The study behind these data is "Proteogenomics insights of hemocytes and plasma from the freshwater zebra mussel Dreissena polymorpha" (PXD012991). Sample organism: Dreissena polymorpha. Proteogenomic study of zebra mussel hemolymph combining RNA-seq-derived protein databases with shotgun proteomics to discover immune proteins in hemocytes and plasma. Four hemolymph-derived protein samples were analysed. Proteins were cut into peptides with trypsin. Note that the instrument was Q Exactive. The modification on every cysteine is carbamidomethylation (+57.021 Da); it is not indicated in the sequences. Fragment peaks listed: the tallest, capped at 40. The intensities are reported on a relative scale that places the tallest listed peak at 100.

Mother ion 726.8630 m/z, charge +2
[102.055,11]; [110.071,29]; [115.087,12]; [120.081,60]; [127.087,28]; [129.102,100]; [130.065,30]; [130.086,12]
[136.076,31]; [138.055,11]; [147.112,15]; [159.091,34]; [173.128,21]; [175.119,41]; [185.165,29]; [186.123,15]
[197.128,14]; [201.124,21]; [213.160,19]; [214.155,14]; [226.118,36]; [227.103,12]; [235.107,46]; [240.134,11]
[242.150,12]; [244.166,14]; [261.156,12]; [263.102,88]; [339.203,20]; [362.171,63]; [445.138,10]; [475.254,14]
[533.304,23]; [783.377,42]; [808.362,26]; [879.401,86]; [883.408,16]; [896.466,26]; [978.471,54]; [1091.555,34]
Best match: DFVLVACDTVSAR
Certainty: 0.99
Theoretical neutral mass: 1451.7079 Da
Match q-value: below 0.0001
Species: Dreissena polymorpha
Observed mass: 1451.711 Da
Order not fixed by the main ion series: D1-F2, C7-D8, T9-A12
Annotation: 175.119 [y1] | 533.304 [y5] | 808.362 [y7] | 879.401 [y8] | 978.471 [y9] | 1091.555 [y10] | 263.102 [b2] | 362.171 [b3] | 475.254 [b4] | 235.107 [a2] | 173.128 [int. TV-CO] | 185.165 [int. VL-CO] | 201.124 [int. TV] | 213.160 [int. VL] | 120.081 [immonium F]